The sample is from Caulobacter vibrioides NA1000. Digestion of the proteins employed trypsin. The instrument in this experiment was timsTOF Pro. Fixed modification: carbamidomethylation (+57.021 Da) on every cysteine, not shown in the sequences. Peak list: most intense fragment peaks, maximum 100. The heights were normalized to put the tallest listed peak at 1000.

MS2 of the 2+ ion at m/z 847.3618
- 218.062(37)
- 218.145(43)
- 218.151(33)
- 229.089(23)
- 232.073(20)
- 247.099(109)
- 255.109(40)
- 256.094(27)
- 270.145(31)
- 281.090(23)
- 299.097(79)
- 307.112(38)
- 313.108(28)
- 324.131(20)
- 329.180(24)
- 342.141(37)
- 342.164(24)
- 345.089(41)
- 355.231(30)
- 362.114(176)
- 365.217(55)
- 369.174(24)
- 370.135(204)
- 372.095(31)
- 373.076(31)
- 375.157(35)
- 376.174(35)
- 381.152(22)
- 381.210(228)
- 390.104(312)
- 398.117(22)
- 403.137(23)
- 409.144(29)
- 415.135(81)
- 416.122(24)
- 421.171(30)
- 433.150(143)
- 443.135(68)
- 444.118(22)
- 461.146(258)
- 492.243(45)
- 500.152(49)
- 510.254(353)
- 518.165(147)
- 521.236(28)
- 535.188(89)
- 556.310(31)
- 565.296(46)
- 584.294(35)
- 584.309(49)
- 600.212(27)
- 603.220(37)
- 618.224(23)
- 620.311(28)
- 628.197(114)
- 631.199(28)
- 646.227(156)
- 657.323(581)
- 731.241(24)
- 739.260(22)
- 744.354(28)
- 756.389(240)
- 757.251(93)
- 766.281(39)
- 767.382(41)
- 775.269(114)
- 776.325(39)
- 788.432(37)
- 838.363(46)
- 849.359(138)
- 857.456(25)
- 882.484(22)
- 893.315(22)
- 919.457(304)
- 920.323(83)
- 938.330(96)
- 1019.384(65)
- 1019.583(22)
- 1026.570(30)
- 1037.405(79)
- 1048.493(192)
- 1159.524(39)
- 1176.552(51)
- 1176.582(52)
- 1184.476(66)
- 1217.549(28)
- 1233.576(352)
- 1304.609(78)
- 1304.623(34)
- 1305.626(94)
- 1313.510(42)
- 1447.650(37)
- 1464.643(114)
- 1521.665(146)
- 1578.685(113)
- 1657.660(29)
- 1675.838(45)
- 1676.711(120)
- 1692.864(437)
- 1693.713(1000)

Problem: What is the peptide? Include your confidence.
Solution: N[Deamidated]GGCAGQEYVFEYAK
Match confidence: very strong, 99%

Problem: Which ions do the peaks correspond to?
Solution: y2 218.151, y3 381.210, y4 510.254, y5 657.323, y6 756.389, y7 919.457, y8 1048.493, y9 1176.552, y10 1233.576, y11 1304.609, y12 1464.643, y13 1521.665, y14 1578.685, b4 390.104, b5 461.146, b6 518.165, b7 646.227, b8 775.269, b9 938.330, b10 1037.405, b11 1184.476, b12 1313.510, y4-H2O 492.243, y9-NH3 1159.524, b4-H2O 372.095, b4-NH3 373.076, b5-H2O 443.135, b5-NH3 444.118, b6-H2O 500.152, b8-H2O 757.251, b9-H2O 920.323, b10-H2O 1019.384, a4 362.114, a5 433.150, precursor-H2O^2 838.363, precursor 1693.713, internal-CA 232.073, internal-QEY 421.171

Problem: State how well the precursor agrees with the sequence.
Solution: m/z (calc) = 847.3618; error = 0.0 ppm.

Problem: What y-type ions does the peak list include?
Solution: y2, y3, y4, y5, y6, y7, y8, y9, y10, y11, y12, y13 and y14.